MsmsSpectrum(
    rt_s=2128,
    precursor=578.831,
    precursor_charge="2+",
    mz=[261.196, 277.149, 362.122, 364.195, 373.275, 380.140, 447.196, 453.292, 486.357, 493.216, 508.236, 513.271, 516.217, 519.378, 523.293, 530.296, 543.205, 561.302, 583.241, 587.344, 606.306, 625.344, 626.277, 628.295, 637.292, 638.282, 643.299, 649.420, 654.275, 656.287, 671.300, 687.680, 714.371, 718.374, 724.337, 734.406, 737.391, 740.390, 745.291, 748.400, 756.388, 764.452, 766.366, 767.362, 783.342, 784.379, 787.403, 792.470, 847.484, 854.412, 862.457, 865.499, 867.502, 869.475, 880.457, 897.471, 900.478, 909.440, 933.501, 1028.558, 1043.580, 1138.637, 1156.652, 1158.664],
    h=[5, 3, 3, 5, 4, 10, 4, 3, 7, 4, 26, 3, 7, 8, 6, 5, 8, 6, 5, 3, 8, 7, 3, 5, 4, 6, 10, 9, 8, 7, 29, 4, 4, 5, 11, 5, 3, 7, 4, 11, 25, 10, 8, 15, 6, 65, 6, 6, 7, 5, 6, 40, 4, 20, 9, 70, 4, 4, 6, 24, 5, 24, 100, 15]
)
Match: KYTDYILKI - high
Chemical formula: C56H89N11O15 | Calculated monoisotopic mass: 1155.6540 Da | Share of listed intensity explained: 67% | Protein: Phosphatidylinositol phosphatase PTPRQ (PTPRQ, Q9UMZ3) | Residues: 1159-1167 | Taxon: Homo sapiens | Neutral mass: 1155.647 Da | Stretches of unproven order: none
Interpreted peaks: parent (1156.65), b7 (897.47), b6 (784.38), y7 (865.50), b5 (671.30), b4 (508.24), a6 (756.39), y8 (1028.56), a7 (869.48), b6-NH3 (767.36), YTD internal (380.14), a5 (643.30), y6 (764.45), y5 (649.42), b7-NH3 (880.46), YTDY internal (543.21), b5-NH3 (654.28), b6-H2O (766.37), y4 (486.36), y7-H2O (847.48), y3 (373.28), YI internal (277.15), b8²⁺ (513.27)

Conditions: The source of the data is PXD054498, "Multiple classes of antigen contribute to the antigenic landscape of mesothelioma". The specimen is from Homo sapiens. Digestion protocol: none (no protease). Instrument = Bruker Daltonics timsTOF series.